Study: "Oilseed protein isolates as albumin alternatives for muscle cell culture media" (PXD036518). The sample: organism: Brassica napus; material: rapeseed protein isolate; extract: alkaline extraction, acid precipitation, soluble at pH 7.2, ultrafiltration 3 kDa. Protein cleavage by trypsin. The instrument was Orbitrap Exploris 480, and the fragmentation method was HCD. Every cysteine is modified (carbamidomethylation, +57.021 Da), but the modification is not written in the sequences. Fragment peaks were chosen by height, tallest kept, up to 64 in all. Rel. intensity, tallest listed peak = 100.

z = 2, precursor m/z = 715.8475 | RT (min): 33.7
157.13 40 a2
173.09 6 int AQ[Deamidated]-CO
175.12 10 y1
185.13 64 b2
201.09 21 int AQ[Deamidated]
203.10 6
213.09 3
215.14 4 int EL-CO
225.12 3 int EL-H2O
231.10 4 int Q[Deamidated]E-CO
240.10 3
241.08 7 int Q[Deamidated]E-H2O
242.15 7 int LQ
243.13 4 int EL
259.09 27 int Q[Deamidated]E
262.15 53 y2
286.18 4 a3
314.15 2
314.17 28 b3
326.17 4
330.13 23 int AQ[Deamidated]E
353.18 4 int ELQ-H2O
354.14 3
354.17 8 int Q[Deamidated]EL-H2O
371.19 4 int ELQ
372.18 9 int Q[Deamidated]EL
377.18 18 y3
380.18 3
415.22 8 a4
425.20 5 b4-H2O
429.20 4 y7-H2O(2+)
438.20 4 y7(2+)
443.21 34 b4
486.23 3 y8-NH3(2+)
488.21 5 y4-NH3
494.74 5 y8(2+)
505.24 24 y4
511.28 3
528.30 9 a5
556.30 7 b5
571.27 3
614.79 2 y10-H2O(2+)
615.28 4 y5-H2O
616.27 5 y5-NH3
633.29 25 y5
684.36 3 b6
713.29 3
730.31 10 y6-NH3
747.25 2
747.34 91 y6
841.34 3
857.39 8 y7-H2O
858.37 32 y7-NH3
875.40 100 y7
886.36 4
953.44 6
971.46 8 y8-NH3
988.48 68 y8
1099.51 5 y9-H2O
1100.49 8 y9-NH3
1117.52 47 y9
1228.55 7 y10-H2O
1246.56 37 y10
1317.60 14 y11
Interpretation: LAQ[Deamidated]ELQNQQDSR
Confidence in the match: firm
Other contenders: nothing close
Modified residues: deamidation on Q3
Bonds covered: 11 of 11
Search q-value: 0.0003
Observed mass: 1429.680 Da